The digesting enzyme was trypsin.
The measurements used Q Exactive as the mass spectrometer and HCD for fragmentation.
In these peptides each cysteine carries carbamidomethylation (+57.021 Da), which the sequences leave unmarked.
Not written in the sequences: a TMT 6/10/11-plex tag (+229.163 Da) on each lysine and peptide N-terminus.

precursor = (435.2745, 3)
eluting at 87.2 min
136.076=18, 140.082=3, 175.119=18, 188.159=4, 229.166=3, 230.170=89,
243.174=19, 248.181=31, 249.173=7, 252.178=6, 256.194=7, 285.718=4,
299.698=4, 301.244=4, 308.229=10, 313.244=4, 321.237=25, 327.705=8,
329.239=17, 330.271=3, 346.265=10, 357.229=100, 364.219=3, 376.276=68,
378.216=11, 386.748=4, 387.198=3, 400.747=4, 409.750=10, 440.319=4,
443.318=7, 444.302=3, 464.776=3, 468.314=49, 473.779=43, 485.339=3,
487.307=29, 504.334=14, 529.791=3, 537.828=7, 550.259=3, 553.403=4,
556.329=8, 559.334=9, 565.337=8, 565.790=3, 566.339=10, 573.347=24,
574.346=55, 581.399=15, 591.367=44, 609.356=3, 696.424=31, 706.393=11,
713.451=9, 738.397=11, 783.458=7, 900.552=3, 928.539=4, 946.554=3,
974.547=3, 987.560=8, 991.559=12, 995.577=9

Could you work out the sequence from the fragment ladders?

Precursor m/z 435.2745 at 3+ works out to 1302.802 Da neutral mass.

With water plus a proton (19.018) as the starting point, the y ladder from the C-terminus reads:
y1 376.276: +357.258 = K(+229.16)
y2 504.334: +128.058 = Q
y3 591.367: +87.033 = S
y4 706.393: +115.026 = D
Delta mass, final y ion to intact peptide (MH+): 597.42 = residues not identified by this step

The b ions, taken from the N-terminus, build up from a proton (1.007):
b1 329.239: +328.232 = V with the terminal +229.16
b2 485.339: +156.100 = R
b4 713.451: +228.112 = a gap that fits D + L/I, or E + V, or M + P (order open)
b6 928.539: +215.088 = a gap that fits N + T, or Q + S (order open)
Remainder from the last b ion to MH+ minus water: 357.26 = K(+229.16)

Across the two ladders, b 485.339 to the complement of y 706.393: 113.08 = L/I

VRLDSQK, calculated mass 1302.803 Da, is the peptide that was matched. Note that the steps do not separate L from I.

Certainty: 0.99
Marked peaks: {"376.276": "y1", "504.334": "y2", "591.367": "y3", "706.393": "y4", "329.239": "b1", "485.339": "b2", "243.174": "b2 2+", "713.451": "b4", "357.229": "b4 2+", "400.747": "b5 2+", "928.539": "b6", "464.776": "b6 2+", "487.307": "y2-NH3", "468.314": "b2-NH3", "581.399": "b3-NH3", "696.424": "b4-NH3", "783.458": "b5-NH3", "301.244": "a1", "900.552": "a6", "230.170": "intact tag"}